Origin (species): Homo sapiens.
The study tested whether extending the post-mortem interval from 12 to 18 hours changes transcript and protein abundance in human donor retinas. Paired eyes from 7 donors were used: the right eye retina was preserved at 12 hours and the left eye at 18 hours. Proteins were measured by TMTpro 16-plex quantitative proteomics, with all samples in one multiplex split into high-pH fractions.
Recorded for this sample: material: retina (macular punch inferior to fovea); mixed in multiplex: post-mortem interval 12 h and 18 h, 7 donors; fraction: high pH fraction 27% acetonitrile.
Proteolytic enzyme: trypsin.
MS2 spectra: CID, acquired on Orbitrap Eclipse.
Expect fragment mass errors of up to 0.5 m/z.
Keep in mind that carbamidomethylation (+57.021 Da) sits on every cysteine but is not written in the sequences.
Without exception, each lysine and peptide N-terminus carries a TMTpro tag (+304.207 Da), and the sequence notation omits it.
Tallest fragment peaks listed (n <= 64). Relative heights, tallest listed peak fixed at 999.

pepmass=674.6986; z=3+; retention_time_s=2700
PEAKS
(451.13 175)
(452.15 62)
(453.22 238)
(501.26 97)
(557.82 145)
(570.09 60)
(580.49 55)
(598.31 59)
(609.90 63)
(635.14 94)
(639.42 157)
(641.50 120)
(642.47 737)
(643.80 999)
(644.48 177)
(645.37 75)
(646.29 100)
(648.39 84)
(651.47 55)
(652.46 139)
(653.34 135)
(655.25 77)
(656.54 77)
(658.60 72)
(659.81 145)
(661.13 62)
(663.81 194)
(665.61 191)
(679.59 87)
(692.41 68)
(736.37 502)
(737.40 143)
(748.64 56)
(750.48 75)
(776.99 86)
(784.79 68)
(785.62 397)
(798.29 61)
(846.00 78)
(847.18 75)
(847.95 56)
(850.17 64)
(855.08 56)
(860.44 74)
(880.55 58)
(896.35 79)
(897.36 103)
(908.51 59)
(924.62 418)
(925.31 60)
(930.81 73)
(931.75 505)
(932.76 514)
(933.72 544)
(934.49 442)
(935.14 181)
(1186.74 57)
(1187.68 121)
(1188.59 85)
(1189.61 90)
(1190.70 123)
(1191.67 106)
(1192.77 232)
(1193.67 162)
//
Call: KYTLGDAPDYDR [99%]
Modified residues: only the fixed ones | Molecular formula: C78[13C]14H142N18[15N]4O28 | Theoretical neutral mass: 2021.0715 Da | Precursor mass error: +1.2 ppm | Cleavages seen: 7 of 11 | Species: Homo sapiens | Precursor neutral mass: 2021.074 Da | Residues the ladder does not order: K1-Y2, G5-D6, P8-D9, Y10-D11
Ions assigned: 451.13 is b2++, 453.22 is y3, 501.26 is b3++, 557.82 is b4++, 679.59 is b7++, 736.37 is y6, 785.62 is b9++, 908.51 is y8, 924.62 is b11++